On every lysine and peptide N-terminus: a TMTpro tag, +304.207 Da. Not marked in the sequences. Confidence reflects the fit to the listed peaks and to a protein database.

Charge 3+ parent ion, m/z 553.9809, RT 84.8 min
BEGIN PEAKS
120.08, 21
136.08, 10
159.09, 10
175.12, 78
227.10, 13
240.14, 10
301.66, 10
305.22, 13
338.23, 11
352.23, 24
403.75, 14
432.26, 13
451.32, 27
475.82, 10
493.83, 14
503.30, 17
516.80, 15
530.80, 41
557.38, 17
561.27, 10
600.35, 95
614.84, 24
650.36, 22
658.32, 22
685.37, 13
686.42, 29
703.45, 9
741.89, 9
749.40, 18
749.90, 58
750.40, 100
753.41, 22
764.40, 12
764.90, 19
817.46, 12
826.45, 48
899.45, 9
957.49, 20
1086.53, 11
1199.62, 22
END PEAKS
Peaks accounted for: 175.12 y1+; 227.10 internal PE; 240.14 internal PAA; 305.22 intact tag; 352.23 b3++; 432.26 y4+; 503.30 y5+; 530.80 b6++; 557.38 b2-NH3+; 600.35 y6+; 614.84 b8++; 650.36 b9++; 686.42 b3-NH3+; 703.45 b3+; 817.46 b4-NH3+; 826.45 y8+; 957.49 y9+; 1086.53 y10+; 1199.62 y11+
Ranking:
1. RLEMPEPAASVR [secure]
Modifications: only the fixed ones
Formula: C65[13C]7H123N19[15N]2O21S
Precursor mass error: +6.6 ppm
Intensity explained: 54%
Backbone bonds with an ion: 9 of 11
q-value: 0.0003
Observed mass: 1658.921 Da
Residues the ladder does not order: P5-E6, S10-V11

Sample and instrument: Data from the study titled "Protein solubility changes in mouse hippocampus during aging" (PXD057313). The specimen is from Mus musculus. The sample: run type: fraction series; material: hippocampus; fraction: 40. Digested with trypsin. Peptides were fragmented with HCD and the spectra were recorded on Orbitrap Exploris 480.